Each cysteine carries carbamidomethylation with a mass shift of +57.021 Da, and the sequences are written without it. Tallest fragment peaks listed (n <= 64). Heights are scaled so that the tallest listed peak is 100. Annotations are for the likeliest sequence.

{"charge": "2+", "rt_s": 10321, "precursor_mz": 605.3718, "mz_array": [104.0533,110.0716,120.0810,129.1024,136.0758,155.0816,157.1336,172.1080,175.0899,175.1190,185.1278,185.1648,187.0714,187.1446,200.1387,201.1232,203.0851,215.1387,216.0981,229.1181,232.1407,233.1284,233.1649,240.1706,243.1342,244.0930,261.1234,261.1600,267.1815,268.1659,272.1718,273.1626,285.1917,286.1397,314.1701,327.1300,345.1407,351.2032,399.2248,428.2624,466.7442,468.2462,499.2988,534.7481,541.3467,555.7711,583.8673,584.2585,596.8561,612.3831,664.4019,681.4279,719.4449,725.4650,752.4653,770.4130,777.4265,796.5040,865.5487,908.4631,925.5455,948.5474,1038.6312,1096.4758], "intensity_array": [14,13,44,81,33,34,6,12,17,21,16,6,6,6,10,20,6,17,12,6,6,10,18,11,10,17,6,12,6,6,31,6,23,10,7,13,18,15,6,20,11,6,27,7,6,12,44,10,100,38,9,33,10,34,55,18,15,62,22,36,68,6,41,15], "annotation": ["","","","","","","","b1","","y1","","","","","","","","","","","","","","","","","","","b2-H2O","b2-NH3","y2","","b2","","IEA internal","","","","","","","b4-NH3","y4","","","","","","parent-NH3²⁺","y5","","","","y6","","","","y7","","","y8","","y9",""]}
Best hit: [+43.0058]-KIEALLNLPR
Est. probability: 99%
Runners-up: none
Modifications: carbamylation on the N-terminus | Backbone bonds with an ion: 8 of 9 | From protein: Complex I assembly factor TIMMDC1, mitochondrial (TIMMDC1, Q9NPL8) | Taxon: Homo sapiens | Neutral mass: 1208.729 Da | Order not fixed by the main ion series: N7-L8

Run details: Origin (species): Homo sapiens. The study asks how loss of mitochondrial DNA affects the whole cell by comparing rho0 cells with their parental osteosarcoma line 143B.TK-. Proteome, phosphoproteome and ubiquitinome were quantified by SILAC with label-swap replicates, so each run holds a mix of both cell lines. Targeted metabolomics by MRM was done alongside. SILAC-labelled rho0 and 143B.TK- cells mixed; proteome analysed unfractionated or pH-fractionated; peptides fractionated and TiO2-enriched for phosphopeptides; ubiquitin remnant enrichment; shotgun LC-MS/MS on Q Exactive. Sample details: material: cells; strain: 143B.TK- and its rho0 derivative (mixed); method: SILAC labelling, Q Exactive; silac mix: rho0 cells versus parental 143B.TK- cells. Enzyme used for proteolysis: trypsin. Spectra were acquired by HCD fragmentation.